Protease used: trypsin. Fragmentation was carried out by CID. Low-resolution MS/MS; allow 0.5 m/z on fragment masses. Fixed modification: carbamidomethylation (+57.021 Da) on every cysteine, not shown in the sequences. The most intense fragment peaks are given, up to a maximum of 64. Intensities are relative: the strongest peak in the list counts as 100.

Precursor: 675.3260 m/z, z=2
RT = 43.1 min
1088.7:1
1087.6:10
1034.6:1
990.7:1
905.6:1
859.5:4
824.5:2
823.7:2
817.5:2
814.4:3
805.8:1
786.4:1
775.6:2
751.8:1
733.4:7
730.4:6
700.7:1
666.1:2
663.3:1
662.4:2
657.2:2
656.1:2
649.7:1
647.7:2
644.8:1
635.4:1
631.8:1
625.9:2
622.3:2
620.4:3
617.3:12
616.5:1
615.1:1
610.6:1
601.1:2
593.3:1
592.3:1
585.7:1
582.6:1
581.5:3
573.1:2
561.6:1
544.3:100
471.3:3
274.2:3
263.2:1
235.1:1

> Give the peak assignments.
274.2: y2
617.3: y5
730.4: y6
859.5: y7
1087.6: y9
544.3: y9++
620.4: b5
733.4: b6
1088.7: y9 M+1

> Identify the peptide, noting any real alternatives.
VYPMEIPMDVR - 99%

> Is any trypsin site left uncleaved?
No.

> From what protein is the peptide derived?
Uncharacterized protein YtmB (ytmB, O34365), residues 34 to 44.

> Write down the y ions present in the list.
y2, y5, y6, y7 and y9.

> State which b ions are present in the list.
b5 and b6.